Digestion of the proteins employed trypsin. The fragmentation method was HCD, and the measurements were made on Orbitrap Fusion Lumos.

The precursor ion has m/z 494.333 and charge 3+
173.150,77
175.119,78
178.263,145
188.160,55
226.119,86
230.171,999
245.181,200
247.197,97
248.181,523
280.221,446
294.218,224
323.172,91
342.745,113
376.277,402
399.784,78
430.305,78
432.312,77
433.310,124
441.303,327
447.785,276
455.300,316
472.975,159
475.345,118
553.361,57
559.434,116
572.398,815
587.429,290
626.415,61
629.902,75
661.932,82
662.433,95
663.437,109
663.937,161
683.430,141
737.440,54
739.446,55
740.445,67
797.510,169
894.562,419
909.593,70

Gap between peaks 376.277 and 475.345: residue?
Between the peaks lies a gap of 99.068, matching valine (V), for which the residue mass is 99.068.

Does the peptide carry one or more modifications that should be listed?
Yes, the peptide has a TMT 6/10/11-plex tag on the N-terminus, a TMT 6/10/11-plex tag on K1 and a TMT 6/10/11-plex tag on K7.

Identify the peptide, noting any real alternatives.
#1 [+229.1629]-K[+229.1629]PPQPVK[+229.1629] (high)

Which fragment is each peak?
int PQ 226.119
whole tag 230.171
b(1)²⁺ 294.218
int PPQ 323.172
b(2)²⁺ 342.745
y(1) 376.277
y(6)²⁺ 447.785
b(4)²⁺ 455.300
y(2) 475.345
b(6)²⁺ 553.361
a(1) 559.434
y(3) 572.398
b(1) 587.429
y(4)-NH3 683.430
y(5) 797.510
y(6) 894.562
b(4) 909.593

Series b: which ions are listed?
b1, b2, b4 and b6.

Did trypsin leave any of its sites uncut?
There are none.